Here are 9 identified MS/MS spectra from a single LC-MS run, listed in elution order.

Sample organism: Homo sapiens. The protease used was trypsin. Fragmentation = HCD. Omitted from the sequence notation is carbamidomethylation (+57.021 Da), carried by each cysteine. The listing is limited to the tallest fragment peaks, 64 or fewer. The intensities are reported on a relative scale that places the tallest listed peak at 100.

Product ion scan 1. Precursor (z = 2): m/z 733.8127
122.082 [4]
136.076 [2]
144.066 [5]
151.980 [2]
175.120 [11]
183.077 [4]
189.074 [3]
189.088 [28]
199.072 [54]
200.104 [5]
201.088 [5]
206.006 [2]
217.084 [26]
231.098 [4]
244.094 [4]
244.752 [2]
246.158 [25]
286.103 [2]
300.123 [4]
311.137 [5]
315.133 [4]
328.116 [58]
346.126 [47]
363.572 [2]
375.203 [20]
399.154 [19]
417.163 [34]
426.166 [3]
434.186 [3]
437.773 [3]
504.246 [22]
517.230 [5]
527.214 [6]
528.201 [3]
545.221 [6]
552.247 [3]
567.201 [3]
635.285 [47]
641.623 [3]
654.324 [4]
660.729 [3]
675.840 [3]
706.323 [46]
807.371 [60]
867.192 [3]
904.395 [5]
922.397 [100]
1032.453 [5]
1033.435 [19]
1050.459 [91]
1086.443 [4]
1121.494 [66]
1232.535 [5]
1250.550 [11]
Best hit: DTEAQDTAMEQ[Deamidated]AR
Reliability: near certain
Identified fragments: 175.12 = y1; 246.16 = y2; 375.20 = y3; 504.25 = y4; 635.29 = y5; 706.32 = y6; 807.37 = y7; 922.40 = y8; 1050.46 = y9; 1121.49 = y10; 1250.55 = y11; 217.08 = b2; 346.13 = b3; 417.16 = b4; 545.22 = b5; 904.40 = y8-H2O; 1032.45 = y9-H2O; 1033.44 = y9-NH3; 552.25 = y10-H2O++; 1232.54 = y11-H2O; 199.07 = b2-H2O; 328.12 = b3-H2O; 399.15 = b4-H2O; 527.21 = b5-H2O; 528.20 = b5-NH3; 189.09 = a2; 517.23 = a5; 183.08 = internal-EA-H2O; 200.10 = internal-AQ; 201.09 = internal-EA; 231.10 = internal-TE; 244.09 = internal-QD; 315.13 = internal-AQD

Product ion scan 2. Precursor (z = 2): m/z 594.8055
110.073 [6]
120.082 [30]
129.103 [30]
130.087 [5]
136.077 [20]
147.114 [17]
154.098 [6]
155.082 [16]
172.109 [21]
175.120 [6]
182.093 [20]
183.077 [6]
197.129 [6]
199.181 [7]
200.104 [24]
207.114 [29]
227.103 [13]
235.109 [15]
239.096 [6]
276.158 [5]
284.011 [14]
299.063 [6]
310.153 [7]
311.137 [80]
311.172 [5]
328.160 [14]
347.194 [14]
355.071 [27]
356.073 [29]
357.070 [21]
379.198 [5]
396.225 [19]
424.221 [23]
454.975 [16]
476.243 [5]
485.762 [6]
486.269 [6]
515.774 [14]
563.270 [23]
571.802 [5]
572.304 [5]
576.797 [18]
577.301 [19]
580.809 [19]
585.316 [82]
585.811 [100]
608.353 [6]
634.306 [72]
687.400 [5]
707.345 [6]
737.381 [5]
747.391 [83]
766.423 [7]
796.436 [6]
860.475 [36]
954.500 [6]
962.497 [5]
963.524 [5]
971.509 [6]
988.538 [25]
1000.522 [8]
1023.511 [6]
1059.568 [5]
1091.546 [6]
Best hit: QAQILASEAEK picked at isotope +1
Reliability: very likely
Identified fragments: 147.11 = y1; 276.16 = y2; 347.19 = y3; 476.24 = y4; 563.27 = y5; 634.31 = y6; 747.39 = y7; 860.48 = y8; 988.54 = y9; 1059.57 = y10; 200.10 = b2; 328.16 = b3; 129.10 = y1-H2O; 130.09 = y1-NH3; 971.51 = y9-NH3; 485.76 = y9-H2O++; 182.09 = b2-H2O; 183.08 = b2-NH3; 310.15 = b3-H2O; 311.14 = b3-NH3; 424.22 = b4-NH3; 1023.51 = b10-H2O; 172.11 = a2; 585.32 = parent-H2O++; 585.81 = parent-NH3++

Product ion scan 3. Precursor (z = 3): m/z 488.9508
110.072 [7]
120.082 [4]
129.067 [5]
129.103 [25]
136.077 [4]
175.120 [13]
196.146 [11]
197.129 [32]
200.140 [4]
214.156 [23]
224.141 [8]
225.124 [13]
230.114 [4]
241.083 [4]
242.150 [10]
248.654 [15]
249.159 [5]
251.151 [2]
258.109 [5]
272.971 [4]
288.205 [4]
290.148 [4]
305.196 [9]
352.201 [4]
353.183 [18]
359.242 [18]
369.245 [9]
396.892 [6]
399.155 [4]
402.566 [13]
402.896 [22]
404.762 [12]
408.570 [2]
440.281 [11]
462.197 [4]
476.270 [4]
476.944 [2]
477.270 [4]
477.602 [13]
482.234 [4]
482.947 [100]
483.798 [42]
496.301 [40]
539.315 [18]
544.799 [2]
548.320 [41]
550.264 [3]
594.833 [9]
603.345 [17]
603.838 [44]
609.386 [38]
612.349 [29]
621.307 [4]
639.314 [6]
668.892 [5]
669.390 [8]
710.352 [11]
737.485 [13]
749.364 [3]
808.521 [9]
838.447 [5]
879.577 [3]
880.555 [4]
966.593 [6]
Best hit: QLQESAAKLHALR
Reliability: near certain
Identified fragments: 175.12 = y1; 288.21 = y2; 359.24 = y3; 496.30 = y4; 248.65 = y4++; 609.39 = y5; 305.20 = y5++; 737.49 = y6; 369.25 = y6++; 808.52 = y7; 404.76 = y7++; 440.28 = y8++; 966.59 = y9; 483.80 = y9++; 548.32 = y10++; 612.35 = y11++; 408.57 = y11+++; 668.89 = y12++; 242.15 = b2; 539.32 = y10-H2O++; 603.35 = y11-H2O++; 603.84 = y11-NH3++; 224.14 = b2-H2O; 225.12 = b2-NH3; 352.20 = b3-H2O; 353.18 = b3-NH3; 639.31 = b6-H2O; 710.35 = b7-H2O; 838.45 = b8-H2O; 476.27 = b9-H2O++; 544.80 = b10-H2O++; 214.16 = a2; 482.95 = parent-H2O+++; 200.14 = internal-AK; 230.11 = internal-SAA; 251.15 = internal-LH; 258.11 = internal-QE; 110.07 = imm. H; 669.39 = y12++ iso1

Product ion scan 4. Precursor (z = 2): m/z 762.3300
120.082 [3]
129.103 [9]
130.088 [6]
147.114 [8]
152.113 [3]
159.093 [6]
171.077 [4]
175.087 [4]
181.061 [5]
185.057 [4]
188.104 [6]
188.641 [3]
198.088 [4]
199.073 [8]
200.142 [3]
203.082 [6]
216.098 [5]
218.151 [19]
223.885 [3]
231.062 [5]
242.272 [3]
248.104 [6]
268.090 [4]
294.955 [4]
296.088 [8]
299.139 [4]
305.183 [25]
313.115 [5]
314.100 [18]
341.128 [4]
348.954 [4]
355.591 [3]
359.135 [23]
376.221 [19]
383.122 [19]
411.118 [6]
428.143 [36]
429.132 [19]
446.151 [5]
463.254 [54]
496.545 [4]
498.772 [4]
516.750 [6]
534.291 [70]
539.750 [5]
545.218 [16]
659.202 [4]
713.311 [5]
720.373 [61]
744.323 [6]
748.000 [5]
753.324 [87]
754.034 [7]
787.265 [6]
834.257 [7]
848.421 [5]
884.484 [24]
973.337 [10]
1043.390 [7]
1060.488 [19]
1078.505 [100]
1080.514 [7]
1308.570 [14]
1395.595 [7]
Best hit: [Carbamyl]-Q[Deamidated]SDDWQWASASAK
Reliability: very likely
Close rivals: [Carbamyl]-QSDDWQ[Deamidated]WASASAK, long shot
Identified fragments, taking the likeliest candidate: 147.11 = y1; 218.15 = y2; 305.18 = y3; 376.22 = y4; 463.25 = y5; 534.29 = y6; 720.37 = y7; 848.42 = y8; 129.10 = y1-H2O; 130.09 = y1-NH3; 200.14 = y2-H2O; 659.20 = b5-NH3; 787.27 = b6-NH3; 973.34 = b7-NH3; 1043.39 = b8-H2O; 753.32 = parent-H2O++; 231.06 = internal-DD; 159.09 = imm. W

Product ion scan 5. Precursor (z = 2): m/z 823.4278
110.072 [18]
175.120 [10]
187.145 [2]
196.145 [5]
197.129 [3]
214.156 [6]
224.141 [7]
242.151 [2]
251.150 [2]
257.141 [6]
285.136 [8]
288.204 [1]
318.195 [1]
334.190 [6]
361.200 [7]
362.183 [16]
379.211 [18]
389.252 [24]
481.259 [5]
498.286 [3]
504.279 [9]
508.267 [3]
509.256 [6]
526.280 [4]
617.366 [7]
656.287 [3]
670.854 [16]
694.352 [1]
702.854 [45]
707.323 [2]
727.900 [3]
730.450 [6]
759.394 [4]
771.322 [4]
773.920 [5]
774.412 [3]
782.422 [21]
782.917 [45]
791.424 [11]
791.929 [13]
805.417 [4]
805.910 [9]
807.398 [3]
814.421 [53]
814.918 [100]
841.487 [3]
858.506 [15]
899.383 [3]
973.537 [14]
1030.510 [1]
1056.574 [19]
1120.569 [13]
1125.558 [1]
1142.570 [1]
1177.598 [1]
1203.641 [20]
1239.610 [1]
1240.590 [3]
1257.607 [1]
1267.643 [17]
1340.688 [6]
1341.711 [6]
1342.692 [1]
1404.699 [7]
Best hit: QLHFM[Oxidation]DQLLDTIR
Reliability: near certain
Identified fragments: 175.12 = y1; 288.20 = y2; 389.25 = y3; 504.28 = y4; 617.37 = y5; 730.45 = y6; 858.51 = y7; 973.54 = y8; 1120.57 = y9; 1267.64 = y10; 1404.70 = y11; 702.85 = y11++; 759.39 = y12++; 242.15 = b2; 379.21 = b3; 526.28 = b4; 1142.57 = b9; 1257.61 = b10; 841.49 = y7-NH3; 1056.57 = y9-CH4SO; 1203.64 = y10-CH4SO; 670.85 = y11-CH4SO++; 224.14 = b2-H2O; 361.20 = b3-H2O; 362.18 = b3-NH3; 508.27 = b4-H2O; 509.26 = b4-NH3; 656.29 = b5-NH3; 771.32 = b6-NH3; 899.38 = b7-NH3; 214.16 = a2; 498.29 = a4; 791.42 = parent-CH4SO++; 814.42 = parent-H2O++; 814.92 = parent-NH3++; 251.15 = internal-LH; 257.14 = internal-HF-CO; 285.14 = internal-HF; 110.07 = imm. H; 791.93 = parent-CH4SO++ iso1

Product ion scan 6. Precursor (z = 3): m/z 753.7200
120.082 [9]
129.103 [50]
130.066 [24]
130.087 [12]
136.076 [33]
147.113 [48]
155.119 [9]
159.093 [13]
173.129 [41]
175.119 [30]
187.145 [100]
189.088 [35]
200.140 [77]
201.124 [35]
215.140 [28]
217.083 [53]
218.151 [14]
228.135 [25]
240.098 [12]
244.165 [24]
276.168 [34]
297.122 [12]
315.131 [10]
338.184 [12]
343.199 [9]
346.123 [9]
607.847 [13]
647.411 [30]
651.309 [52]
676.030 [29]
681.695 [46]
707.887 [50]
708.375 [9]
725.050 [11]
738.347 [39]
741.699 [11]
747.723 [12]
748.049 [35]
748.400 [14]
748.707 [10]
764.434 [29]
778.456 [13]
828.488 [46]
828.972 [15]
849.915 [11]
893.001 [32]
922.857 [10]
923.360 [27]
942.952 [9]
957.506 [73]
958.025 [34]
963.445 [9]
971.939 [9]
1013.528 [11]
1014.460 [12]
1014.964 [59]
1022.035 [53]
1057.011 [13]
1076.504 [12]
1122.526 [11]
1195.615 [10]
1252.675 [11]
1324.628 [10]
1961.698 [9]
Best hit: SEEEEKLAELARQLQESAAK
Reliability: very likely
Identified fragments: 147.11 = y1; 218.15 = y2; 607.85 = y11++; 707.89 = y13++; 764.43 = y14++; 828.49 = y15++; 893.00 = y16++; 957.51 = y17++; 1022.04 = y18++; 681.70 = y18+++; 217.08 = b2; 346.12 = b3; 1057.01 = b19++; 129.10 = y1-H2O; 130.09 = y1-NH3; 200.14 = y2-H2O; 201.12 = y2-NH3; 1013.53 = y9-NH3; 189.09 = a2; 747.72 = parent-H2O+++; 748.05 = parent-NH3+++

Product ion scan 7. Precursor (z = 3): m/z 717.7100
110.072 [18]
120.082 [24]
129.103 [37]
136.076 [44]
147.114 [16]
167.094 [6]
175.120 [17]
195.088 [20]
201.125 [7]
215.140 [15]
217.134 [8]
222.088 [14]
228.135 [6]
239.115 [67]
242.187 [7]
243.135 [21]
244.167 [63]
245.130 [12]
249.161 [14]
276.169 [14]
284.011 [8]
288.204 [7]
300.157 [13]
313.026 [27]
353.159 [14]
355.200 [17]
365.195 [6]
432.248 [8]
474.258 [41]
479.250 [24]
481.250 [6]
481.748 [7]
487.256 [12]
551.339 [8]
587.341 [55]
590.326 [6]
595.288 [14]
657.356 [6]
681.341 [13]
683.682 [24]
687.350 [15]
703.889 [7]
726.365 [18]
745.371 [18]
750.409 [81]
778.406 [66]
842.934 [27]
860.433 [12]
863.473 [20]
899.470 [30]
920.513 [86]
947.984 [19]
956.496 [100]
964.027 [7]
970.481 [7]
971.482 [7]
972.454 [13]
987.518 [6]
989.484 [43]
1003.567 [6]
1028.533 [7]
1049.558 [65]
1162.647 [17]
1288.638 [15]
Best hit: LKDLN[Deamidated]CPFLEGLYITEPK
Reliability: near certain
Identified fragments: 147.11 = y1; 244.17 = y2; 474.26 = y4; 587.34 = y5; 750.41 = y6; 432.25 = y7++; 920.51 = y8; 1049.56 = y9; 1162.65 = y10; 703.89 = y12++; 242.19 = b2; 745.37 = b6; 989.48 = b8; 1288.64 = b11; 129.10 = y1-H2O; 355.20 = y3-H2O; 971.48 = b8-H2O; 972.45 = b8-NH3; 215.14 = internal-IT; 217.13 = internal-PF-CO; 243.14 = internal-LE; 245.13 = internal-PF; 300.16 = internal-LEG; 487.26 = internal-PFLE; 120.08 = imm. F; 136.08 = imm. Y

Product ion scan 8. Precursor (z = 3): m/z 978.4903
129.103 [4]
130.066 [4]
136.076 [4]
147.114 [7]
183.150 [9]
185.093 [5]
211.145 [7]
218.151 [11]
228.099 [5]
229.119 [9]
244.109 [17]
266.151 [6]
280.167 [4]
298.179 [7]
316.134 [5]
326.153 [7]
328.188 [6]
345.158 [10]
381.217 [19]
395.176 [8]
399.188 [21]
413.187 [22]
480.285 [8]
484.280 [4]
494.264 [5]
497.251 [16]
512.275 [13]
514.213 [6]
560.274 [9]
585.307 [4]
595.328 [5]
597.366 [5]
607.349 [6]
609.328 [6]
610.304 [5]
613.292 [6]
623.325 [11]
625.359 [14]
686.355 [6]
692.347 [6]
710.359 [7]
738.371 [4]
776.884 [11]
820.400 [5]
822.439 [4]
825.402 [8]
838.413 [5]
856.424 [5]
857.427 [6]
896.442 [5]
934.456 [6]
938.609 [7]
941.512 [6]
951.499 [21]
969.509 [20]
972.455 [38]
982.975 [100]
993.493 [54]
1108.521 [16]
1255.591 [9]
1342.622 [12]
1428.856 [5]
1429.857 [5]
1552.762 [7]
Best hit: GWTPSVDLLPPMSPLSFDPASEEVYAK
Reliability: near certain
Identified fragments: 147.11 = y1; 218.15 = y2; 381.22 = y3; 480.29 = y4; 609.33 = y5; 738.37 = y6; 825.40 = y7; 896.44 = y8; 993.49 = y9; 497.25 = y9++; 1108.52 = y10; 1255.59 = y11; 1342.62 = y12; 1552.76 = y14; 776.88 = y14++; 820.40 = y15++; 934.46 = y17++; 982.98 = y18++; 244.11 = b2; 345.16 = b3; 856.42 = b8; 969.51 = b9; 129.10 = y1-H2O; 610.30 = b6-H2O; 838.41 = b8-H2O; 951.50 = b9-H2O; 941.51 = a9; 183.15 = internal-LP-CO; 185.09 = internal-PS; 211.15 = internal-LP; 229.12 = internal-DL; 280.17 = internal-SPL-H2O; 298.18 = internal-SPL; 316.13 = internal-PMS; 326.15 = internal-PPM; 328.19 = internal-VDL; 399.19 = internal-PSVD; 413.19 = internal-PPMS; 512.28 = internal-PSVDL; 514.21 = internal-PASEE; 560.27 = internal-PLSFD; 623.33 = internal-PPMSPL; 625.36 = internal-PSVDLL; 136.08 = imm. Y

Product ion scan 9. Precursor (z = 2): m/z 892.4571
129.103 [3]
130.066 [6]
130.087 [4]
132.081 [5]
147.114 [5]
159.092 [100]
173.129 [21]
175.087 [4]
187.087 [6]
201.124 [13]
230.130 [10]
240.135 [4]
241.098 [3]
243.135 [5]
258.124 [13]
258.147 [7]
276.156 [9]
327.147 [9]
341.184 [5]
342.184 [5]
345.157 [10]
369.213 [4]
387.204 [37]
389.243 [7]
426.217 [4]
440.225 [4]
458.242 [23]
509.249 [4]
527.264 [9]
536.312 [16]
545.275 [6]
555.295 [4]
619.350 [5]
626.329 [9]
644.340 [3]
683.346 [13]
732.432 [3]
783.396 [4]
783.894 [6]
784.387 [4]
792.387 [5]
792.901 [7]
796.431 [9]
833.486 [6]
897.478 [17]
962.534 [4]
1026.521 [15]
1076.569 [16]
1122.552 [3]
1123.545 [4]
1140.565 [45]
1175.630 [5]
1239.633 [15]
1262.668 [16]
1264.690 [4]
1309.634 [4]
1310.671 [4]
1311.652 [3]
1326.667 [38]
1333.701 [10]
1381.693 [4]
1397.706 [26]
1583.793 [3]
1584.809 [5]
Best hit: SLWASVNETLM[Oxidation]FLEK
Reliability: near certain
Identified fragments: 147.11 = y1; 276.16 = y2; 389.24 = y3; 536.31 = y4; 683.35 = y5; 796.43 = y6; 897.48 = y7; 1026.52 = y8; 1140.57 = y9; 1239.63 = y10; 1326.67 = y11; 1397.71 = y12; 1583.79 = y13; 201.12 = b2; 387.20 = b3; 458.24 = b4; 545.28 = b5; 644.34 = b6; 129.10 = y1-H2O; 130.09 = y1-NH3; 258.15 = y2-H2O; 619.35 = y5-CH4SO; 732.43 = y6-CH4SO; 833.49 = y7-CH4SO; 1076.57 = y9-CH4SO; 1122.55 = y9-H2O; 1123.55 = y9-NH3; 1175.63 = y10-CH4SO; 1262.67 = y11-CH4SO; 1309.63 = y11-NH3; 1333.70 = y12-CH4SO; 783.40 = y13-H2O++; 527.26 = b5-H2O; 626.33 = b6-H2O; 173.13 = a2; 230.13 = internal-WA-CO; 243.14 = internal-LE; 258.12 = internal-WA; 327.15 = internal-WAS-H2O; 345.16 = internal-WAS; 159.09 = imm. W; 783.89 = y13-H2O++ iso1; 1584.81 = y13 iso1